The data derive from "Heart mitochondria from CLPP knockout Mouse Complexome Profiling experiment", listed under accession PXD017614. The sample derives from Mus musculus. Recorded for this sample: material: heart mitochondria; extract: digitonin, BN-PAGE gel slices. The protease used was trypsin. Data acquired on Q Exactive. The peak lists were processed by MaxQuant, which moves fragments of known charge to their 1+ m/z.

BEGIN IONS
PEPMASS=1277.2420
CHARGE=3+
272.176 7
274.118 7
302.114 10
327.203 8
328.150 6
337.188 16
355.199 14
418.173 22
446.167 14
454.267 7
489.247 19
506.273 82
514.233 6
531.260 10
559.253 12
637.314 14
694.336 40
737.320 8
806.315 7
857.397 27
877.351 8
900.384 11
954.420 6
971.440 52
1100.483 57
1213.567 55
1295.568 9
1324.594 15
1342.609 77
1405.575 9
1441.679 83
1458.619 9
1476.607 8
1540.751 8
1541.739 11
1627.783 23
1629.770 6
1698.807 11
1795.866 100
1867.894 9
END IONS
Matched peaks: y4 at 506.27, y5 +M at 637.31, y6 +G at 694.34, y7 +Y at 857.40, y8 +N at 971.44, y9 +E at 1100.48, y10 +L at 1213.57, y11 +E at 1342.61, y12 +V at 1441.68, y13 +V at 1540.75, y14 +S at 1627.78, y15 +A at 1698.81, y16 +P at 1795.87, b4 at 446.17, b5 +L at 559.25, b12 at 1295.57, b13 +Y at 1458.62, y4-NH3 at 489.25, y8-NH3 at 954.42, y11-H2O at 1324.59, a4 at 418.17, a5 at 531.26, internal DW-CO at 274.12, internal DW at 302.11, internal PASV at 355.20, internal PASVV at 454.27
Top candidate: GSDWLGDQDAIHYM[+15.9949]TEQAPASVVELENYGMPFSR, high, 99%
Formula: C167H245N43O57S2; Calculated mass: 3828.7036 Da; Intensity explained: 87%; Cleavages seen: 17 of 33; Protein: Succinate dehydrogenase [ubiquinone] flavoprotein subunit, mitochondrial (Sdha, Q8K2B3); Observed mass: 3828.704 Da